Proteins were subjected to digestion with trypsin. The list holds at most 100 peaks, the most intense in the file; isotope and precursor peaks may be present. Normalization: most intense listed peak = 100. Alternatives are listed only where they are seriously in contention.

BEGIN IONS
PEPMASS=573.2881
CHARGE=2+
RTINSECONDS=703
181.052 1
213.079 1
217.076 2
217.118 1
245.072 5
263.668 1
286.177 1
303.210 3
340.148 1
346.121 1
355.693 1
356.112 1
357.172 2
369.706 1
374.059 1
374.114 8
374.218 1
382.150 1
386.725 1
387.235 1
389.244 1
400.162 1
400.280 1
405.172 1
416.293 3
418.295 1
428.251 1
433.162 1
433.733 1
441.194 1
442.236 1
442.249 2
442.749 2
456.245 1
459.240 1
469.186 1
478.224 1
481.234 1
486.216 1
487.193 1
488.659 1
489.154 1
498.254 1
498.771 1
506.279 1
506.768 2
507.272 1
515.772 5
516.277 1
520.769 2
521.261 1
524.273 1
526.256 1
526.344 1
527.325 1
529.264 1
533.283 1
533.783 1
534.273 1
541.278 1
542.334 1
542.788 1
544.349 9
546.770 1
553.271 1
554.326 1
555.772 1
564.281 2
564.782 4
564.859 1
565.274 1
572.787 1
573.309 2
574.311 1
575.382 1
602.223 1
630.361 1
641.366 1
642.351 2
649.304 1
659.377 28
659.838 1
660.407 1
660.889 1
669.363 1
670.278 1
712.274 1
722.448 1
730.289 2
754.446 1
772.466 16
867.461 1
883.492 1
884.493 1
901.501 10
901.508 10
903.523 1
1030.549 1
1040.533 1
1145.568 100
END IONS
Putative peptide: DEEIDQLKR
Confidence: low
Other candidates: DEELDQLKR (low)
Leucine and isoleucine cannot be told apart here.
Measured neutral mass: 1144.562 Da
Matched peaks for the first candidate: 217.076 a2, 245.072 b2, 303.210 y2, 346.121 a3, 357.172 internal IDQ, 374.114 b3, 416.293 y3, 442.249 y7-H2O(2+), 469.186 b4-H2O, 486.216 internal EIDQ, 487.193 b4, 506.768 y8-H2O(2+), 507.272 y8-H2O(2+)+i, 515.772 y8(2+), 516.277 y8(2+)+i, 527.325 y4-NH3, 544.349 y4, 564.281 precursor-H2O(2+), 564.782 precursor-NH3(2+), 602.223 b5, 641.366 y5-H2O, 642.351 y5-NH3, 659.377 y5, 712.274 b6-H2O, 730.289 b6, 754.446 y6-H2O, 772.466 y6, 883.492 y7-H2O, 901.508 y7, 1030.549 y8, 1145.568 precursor